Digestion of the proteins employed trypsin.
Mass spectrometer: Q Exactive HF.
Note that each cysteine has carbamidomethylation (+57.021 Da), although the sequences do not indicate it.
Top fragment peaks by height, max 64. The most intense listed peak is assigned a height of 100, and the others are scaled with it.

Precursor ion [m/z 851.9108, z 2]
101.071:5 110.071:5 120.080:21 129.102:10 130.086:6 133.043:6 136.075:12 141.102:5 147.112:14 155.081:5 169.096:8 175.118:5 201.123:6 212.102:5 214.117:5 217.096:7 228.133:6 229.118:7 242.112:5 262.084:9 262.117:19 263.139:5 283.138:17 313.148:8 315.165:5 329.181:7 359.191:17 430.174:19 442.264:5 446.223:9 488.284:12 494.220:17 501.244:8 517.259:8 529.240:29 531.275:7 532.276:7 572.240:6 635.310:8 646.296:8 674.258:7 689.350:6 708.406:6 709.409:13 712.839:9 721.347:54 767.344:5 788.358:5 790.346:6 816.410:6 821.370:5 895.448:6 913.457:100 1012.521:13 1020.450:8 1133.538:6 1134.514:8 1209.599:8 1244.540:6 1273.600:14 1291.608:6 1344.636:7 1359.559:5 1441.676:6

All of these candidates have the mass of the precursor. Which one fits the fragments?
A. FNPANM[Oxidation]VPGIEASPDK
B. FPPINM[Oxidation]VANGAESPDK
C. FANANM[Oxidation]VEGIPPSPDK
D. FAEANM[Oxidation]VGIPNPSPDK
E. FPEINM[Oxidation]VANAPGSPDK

Answer A: FNPANM[Oxidation]VPGIEASPDK. Compare the matched b and y ions: 14 for A, 7 for B, 5 for C, 5 for D and 5 for E.

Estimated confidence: 0.99
What each peak is:
147.112,y1
359.191,y3
446.223,y4
517.259,y5
646.296,y6
816.410,y8
913.457,y9
1012.521,y10
1273.600,y12
721.347,y14++
262.117,b2
790.346,b7
1344.636,b13
1441.676,b14
129.102,y1-H2O
130.086,y1-NH3
895.448,y9-H2O
1209.599,y12-CH4SO
689.350,y14-CH4SO++
712.839,y14-NH3++
674.258,b6-NH3
141.102,PA-CO internal
155.081,PG internal
169.096,PA internal
212.102,NP internal
262.084,NM[Oxidation] internal
283.138,NPA internal
430.174,PANM[Oxidation] internal
529.240,PANM[Oxidation]V internal
120.080,imm(F)